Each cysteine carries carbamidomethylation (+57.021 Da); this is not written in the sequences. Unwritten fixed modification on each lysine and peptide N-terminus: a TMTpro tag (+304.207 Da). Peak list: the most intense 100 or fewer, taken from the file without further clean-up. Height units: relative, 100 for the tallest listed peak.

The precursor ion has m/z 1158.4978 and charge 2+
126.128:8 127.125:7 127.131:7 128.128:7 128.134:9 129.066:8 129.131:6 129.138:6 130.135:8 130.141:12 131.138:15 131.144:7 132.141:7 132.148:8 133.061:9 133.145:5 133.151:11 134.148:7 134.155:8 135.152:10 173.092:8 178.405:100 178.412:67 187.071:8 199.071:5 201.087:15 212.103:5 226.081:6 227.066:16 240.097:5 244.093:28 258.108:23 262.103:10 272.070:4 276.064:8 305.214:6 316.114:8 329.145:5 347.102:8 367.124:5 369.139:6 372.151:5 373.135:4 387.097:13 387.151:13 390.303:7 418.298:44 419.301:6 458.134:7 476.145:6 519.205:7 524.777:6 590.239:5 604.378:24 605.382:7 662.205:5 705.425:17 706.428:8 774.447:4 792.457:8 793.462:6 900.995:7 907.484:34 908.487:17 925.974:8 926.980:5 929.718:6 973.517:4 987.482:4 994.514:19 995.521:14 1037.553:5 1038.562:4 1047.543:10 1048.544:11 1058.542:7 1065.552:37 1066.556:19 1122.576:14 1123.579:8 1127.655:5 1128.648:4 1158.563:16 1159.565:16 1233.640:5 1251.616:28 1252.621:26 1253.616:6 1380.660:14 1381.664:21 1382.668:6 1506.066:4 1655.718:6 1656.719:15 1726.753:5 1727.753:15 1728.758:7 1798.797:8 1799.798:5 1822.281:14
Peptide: LWTSDSAGEECDAAEGAEN [near certain]
Modifications: only the fixed ones
Monoisotopic mass: 2314.9820 Da
Precursor mass error: -0.4 ppm
Share of listed intensity explained: 61%
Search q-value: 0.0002
Protein's organism: Homo sapiens
Peptide ends: one end was not made by the enzyme
Order taken from the database: C11-D12, E15-A17, E18-N19
What each peak is:
ion	m/z
reporter ion	126.13
reporter ion	127.13
reporter ion	127.13
reporter ion	128.13
reporter ion	128.13
reporter ion	129.13
reporter ion	129.14
reporter ion	130.14
reporter ion	130.14
reporter ion	131.14
reporter ion	131.14
reporter ion	132.14
reporter ion	132.15
reporter ion	133.15
reporter ion	133.15
reporter ion	134.15
reporter ion	134.16
reporter ion	135.15
internal AGE-H2O	240.10
y2-H2O	244.09
internal AGE	258.11
y2	262.10
whole tag	305.21
y3-NH3	316.11
internal AAEG	329.15
internal CDA	347.10
y4-H2O	372.15
y4-NH3	373.14
internal AGEE	387.15
a1	390.30
b1	418.30
b1 isotope	419.30
internal GEEC	476.15
y5	519.21
y6	590.24
b2	604.38
b2 isotope	605.38
b3	705.43
b3 isotope	706.43
b4-H2O	774.45
b4	792.46
b4 isotope	793.46
b5	907.48
b5 isotope	908.49
b6	994.51
b6 isotope	995.52
a7	1037.55
a7 isotope	1038.56
b7-H2O	1047.54
b7-H2O isotope	1048.54
b7	1065.55
b7 isotope	1066.56
b8	1122.58
b8 isotope	1123.58
b9	1251.62
b9 isotope	1252.62
b9 2nd isotope	1253.62
b10	1380.66
b10 isotope	1381.66
b10 2nd isotope	1382.67
b12	1655.72
b13	1726.75

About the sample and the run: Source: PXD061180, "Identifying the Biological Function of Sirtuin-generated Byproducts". Sample species: Homo sapiens. The study asks whether O-acetyl-ADP-ribose, a byproduct of sirtuin deacetylation, and related metabolites bind proteins. HCT116 cell lysates were treated with water or each metabolite, heated over a temperature gradient, and the soluble proteome was quantified in one TMTpro multiplex using a proteome integral solubility (PISA) assay. The runs are basic reversed-phase fractions of that single multiplex. Proteins were proteolysed with trypsin. The measurements used Orbitrap Fusion Lumos as the mass spectrometer and HCD for fragmentation.